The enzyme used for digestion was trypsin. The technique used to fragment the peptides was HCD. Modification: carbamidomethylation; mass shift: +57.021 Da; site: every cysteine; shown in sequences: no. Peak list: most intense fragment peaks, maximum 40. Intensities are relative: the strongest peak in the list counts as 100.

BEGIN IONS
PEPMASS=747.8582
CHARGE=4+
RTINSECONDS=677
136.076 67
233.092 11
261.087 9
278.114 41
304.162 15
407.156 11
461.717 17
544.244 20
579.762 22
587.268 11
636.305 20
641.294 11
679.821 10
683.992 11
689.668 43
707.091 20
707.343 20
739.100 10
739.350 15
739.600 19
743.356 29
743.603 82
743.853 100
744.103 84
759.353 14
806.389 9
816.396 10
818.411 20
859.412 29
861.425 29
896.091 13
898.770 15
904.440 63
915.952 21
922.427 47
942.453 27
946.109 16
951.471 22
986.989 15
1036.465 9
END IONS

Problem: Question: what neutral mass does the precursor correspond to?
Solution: The m/z less the proton mass (1.00728), all multiplied by 4, is 2987.404 Da.

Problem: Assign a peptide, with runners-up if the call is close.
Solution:
1. YNEESQKHAALSLSKEHNPTQYEER, 0.99

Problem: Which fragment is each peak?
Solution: p-NH3++++ 13C (743.853); p-NH3++++ 13C2 (744.103); p-NH3++++ (743.603); imm Y (136.076); y23+++ (904.440); y7+ (922.427); b18+++ (689.668); b2+ (278.114); y14++ (859.412); y22+++ (861.425); p-H2O++++ (743.356); y24+++ (942.453); y16++ (951.471); b10++ (579.762); y15++ (915.952); y21+++ (818.411); b9++ (544.244); y24++++ (707.091); y24++++ 13C (707.343); b11++ (636.305); y7++ (461.717); y17++ (986.989); y2+ (304.162); y12++ (759.353); b3+ (407.156); y9++ (587.268); b12++ (679.821); b2-NH3+ (261.087); y8+ (1036.465)